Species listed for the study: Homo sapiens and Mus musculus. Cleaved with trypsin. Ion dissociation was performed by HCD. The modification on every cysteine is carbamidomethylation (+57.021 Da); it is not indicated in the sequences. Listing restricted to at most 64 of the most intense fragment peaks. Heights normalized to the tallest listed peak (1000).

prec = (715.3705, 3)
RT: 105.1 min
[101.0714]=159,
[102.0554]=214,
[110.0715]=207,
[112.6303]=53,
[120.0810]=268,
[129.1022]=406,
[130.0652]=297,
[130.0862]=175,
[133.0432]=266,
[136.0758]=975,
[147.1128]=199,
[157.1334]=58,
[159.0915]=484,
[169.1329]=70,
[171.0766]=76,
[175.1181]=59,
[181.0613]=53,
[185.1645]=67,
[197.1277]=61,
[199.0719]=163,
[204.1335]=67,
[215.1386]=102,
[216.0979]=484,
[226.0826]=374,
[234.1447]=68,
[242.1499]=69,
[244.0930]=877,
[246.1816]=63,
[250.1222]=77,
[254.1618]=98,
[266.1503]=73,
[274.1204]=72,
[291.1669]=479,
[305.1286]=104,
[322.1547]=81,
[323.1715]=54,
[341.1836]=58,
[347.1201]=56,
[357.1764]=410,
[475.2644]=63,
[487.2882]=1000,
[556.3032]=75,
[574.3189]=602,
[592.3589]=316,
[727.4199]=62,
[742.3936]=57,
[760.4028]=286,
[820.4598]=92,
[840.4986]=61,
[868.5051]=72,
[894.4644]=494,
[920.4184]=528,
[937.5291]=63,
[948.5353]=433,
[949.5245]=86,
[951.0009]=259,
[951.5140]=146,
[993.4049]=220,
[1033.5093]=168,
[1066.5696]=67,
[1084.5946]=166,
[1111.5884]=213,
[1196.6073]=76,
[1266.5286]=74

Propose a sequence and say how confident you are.
NELPRPIQYLCWSPVGSK [0.99]

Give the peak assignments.
487.2882 [y5]; 136.0758 [imm. Y]; 244.0930 [b2]; 574.3189 [y6]; 920.4184 [y8]; 894.4644 [y15++]; 159.0915 [imm. W]; 216.0979 [a2]; 291.1669 [y3]; 948.5353 [b8]; 357.1764 [b3]; 129.1022 [y1-H2O]; 226.0826 [b2-H2O]; 592.3589 [int(PRPIQ)]; 760.4028 [y7]; 133.0432 [imm. C(cam)]; 951.0009 [y16++]; 102.0554 [imm. E]; 1111.5884 [b9]; 147.1128 [y1]; 130.0862 [y1-NH3]; 1033.5093 [y9]; 101.0714 [imm. Q]; 254.1618 [int(PR)]; 820.4598 [b7]; 556.3032 [b9++]; 274.1204 [int(LC)]; 169.1329 [int(PV-CO)]; 242.1499 [int(IQ)]; 234.1447 [y2]; 197.1277 [int(PV)]; 341.1836 [int(SPVG)]; 742.3936 [y7-H2O]

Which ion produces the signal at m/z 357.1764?
The ion b3 accounts for m/z 357.1764: the first 3 residues (NEL), charge 1+.

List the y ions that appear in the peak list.
y1, y2, y3, y5, y6, y7, y8, y9, y15 and y16.

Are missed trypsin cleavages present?
The peptide contains none.